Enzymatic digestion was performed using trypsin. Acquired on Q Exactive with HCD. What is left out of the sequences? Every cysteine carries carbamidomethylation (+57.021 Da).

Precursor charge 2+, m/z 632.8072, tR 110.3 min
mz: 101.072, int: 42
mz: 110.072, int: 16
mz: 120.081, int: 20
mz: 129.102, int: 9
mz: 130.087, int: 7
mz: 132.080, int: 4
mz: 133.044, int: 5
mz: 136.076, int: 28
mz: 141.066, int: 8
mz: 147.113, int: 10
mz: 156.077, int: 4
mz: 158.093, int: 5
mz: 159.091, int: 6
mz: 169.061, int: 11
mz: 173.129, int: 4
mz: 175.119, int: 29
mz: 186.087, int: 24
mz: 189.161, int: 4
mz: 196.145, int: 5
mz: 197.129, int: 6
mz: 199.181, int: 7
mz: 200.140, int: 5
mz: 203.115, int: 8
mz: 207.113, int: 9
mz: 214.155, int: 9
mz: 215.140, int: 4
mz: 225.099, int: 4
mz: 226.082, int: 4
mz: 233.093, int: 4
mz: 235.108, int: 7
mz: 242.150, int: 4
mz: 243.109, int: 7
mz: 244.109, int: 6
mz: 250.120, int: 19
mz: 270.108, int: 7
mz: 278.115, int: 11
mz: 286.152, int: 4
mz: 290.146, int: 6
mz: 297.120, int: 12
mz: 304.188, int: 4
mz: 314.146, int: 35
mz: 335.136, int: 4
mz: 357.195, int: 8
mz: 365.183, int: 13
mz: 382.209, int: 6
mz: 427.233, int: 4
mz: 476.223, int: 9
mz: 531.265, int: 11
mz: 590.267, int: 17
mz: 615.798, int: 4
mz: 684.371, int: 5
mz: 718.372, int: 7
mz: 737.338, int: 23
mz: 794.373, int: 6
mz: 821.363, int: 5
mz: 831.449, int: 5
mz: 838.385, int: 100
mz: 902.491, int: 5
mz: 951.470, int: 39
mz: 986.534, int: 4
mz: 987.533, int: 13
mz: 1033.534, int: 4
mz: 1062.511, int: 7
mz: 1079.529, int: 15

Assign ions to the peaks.
101.072 = imm Q, 120.081 = imm F, 158.093 = a2+, 159.091 = imm W, 169.061 = b2-NH3+, 175.119 = y1+, 186.087 = b2+, 197.129 = internal IT-H2O, 214.155 = internal QI-CO, 215.140 = internal IT, 242.150 = internal QI, 243.109 = internal NQ, 286.152 = a3+, 290.146 = y2+, 297.120 = b3-NH3+, 314.146 = b3+, 427.233 = b4+, 476.223 = y3+, 531.265 = y8-H2O++, 590.267 = y4+, 737.338 = y5+, 821.363 = y6-NH3+, 838.385 = y6+, 951.470 = y7+, 1062.511 = y8-NH3+, 1079.529 = y8+

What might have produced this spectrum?
ANQITFNWDR
Certainty: 99%